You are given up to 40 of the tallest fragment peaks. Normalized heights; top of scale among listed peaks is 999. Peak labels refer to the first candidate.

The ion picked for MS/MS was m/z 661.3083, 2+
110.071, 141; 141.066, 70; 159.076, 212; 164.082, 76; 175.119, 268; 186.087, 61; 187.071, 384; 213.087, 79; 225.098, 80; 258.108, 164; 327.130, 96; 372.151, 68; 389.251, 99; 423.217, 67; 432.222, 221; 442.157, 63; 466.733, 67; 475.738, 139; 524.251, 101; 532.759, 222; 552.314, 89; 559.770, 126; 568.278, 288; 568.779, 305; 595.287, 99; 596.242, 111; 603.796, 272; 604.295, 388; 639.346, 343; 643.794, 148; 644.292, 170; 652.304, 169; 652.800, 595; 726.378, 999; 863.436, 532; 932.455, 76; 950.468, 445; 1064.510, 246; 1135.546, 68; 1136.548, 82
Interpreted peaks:
y1: 175.119
y3: 389.251
y4: 552.314
y5: 639.346
y6: 726.378
y7: 863.436
y7++: 432.222
y8: 950.468
y8++: 475.738
y9: 1064.510
y9++: 532.759
y10: 1135.546
y10++: 568.278
y11++: 603.796
b2: 187.071
b3: 258.108
b4: 372.151
b6: 596.242
y7-H2O++: 423.217
y8-H2O: 932.455
y8-H2O++: 466.733
y9-NH3++: 524.251
y10-NH3++: 559.770
y11-NH3++: 595.287
b5-NH3: 442.157
a2: 159.076
p-H2O++: 652.304
p-NH3++: 652.800
internal-AN: 186.087
internal-SH: 225.098
immonium H: 110.071
y10++ M+1: 568.779
y11++ M+1: 604.295
y10 M+1: 1136.548
Putative peptide: N(+0.98)AANSHSSYTLR
How sure: 0.99
Next best: none in contention
Matched intensity: 92%
Measured neutral mass: 1320.602 Da
Order taken from the database: T10-L11

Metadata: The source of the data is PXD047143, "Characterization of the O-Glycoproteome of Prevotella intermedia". The sample is from Prevotella intermedia ATCC 25611 = DSM 20706. Sample conditions: strain: ATCC 25611. Protease for the digest: trypsin. Recorded on Orbitrap Fusion Lumos.